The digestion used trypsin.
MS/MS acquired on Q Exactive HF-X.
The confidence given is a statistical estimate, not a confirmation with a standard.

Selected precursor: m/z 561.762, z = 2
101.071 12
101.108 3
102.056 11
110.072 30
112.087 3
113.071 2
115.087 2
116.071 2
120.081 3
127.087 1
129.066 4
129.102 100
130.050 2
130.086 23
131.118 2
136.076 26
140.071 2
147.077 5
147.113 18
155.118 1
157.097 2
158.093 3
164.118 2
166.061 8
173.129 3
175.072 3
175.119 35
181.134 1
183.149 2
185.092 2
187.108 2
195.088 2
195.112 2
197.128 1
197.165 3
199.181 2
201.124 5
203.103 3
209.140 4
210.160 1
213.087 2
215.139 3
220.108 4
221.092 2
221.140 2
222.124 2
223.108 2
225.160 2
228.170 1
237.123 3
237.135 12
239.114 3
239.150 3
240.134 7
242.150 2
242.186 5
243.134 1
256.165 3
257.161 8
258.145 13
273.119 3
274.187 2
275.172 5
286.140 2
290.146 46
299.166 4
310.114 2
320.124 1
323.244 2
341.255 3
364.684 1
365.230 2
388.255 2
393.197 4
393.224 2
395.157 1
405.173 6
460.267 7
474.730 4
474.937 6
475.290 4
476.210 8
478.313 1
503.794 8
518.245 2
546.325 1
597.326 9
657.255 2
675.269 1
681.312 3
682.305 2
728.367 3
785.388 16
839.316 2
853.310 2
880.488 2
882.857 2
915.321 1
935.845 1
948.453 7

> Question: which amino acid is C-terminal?
Arginine, written R.

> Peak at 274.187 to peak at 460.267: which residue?
The interval measures 186.080 and matches tryptophan (W), residue mass 186.079.

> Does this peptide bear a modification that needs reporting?
No, none to report.

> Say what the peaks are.
110.07 -> H immonium, 112.09 -> R-NH3 immonium, 136.08 -> Y immonium, 147.08 -> a2, 158.09 -> y1-NH3, 175.07 -> b2, 175.12 -> y1, 257.16 -> y2-NH3, 274.19 -> y2, 299.17 -> y4^2+, 320.12 -> b3-H2O, 364.68 -> y5^2+, 393.20 -> y6^2+, 395.16 -> b4, 460.27 -> y3, 474.73 -> y7^2+, 518.25 -> y8^2+, 597.33 -> y4, 728.37 -> y5, 785.39 -> y6, 948.45 -> y7

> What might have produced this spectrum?
SSYGMHWVR
Certainty: 99%

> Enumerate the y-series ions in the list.
y1, y2, y3, y4, y5, y6, y7 and y8.

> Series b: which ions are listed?
b2 and b4.